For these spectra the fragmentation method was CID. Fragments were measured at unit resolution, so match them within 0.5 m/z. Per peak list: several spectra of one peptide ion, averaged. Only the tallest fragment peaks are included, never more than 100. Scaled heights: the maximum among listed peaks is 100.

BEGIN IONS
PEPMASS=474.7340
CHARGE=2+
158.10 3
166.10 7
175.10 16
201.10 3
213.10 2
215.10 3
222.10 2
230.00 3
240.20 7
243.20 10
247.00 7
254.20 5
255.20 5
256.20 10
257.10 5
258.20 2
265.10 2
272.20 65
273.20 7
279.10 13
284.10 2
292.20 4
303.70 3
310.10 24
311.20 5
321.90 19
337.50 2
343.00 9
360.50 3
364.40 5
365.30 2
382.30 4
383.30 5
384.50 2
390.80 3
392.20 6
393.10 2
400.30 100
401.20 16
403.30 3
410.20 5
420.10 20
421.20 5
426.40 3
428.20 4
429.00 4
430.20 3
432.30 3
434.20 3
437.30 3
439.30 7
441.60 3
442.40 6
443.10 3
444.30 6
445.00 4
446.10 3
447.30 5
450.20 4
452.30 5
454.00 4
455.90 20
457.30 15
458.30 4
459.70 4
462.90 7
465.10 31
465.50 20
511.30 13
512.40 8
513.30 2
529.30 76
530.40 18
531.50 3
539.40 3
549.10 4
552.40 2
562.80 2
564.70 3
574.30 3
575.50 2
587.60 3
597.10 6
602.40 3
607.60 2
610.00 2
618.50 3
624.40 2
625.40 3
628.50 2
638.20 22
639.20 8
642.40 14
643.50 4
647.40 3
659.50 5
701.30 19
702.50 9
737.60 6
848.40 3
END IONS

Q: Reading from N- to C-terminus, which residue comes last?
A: Arginine, R.

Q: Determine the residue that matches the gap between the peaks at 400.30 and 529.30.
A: The distance between the peaks is 129.00, which fits the residue mass of glutamate (E), 129.04.

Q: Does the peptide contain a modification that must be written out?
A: Yes, it has cyclised carbamidomethylation on C1.

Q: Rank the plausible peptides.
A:
1) C(+39.99)YLEKPR (prob. 0.99)

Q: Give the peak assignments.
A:
- 175.10: y1
- 272.20: y2
- 400.30: y3
- 529.30: y4
- 642.40: y5
- 321.90: y5(2+)
- 420.10: b3
- 158.10: y1-NH3
- 254.20: y2-H2O
- 382.30: y3-H2O
- 511.30: y4-H2O
- 256.20: y4-H2O(2+)
- 624.40: y5-H2O
- 625.40: y5-NH3
- 279.10: a2
- 392.20: a3
- 401.20: y3 isotope
- 421.20: b3 isotope
- 530.40: y4 isotope
- 643.50: y5 isotope

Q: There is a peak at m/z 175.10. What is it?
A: The signal at m/z 175.10 corresponds to y1, namely the last residue (R), charge 1+.

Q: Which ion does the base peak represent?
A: That's y3 at m/z 400.30, in other words the last 3 residues (KPR), charge 1+.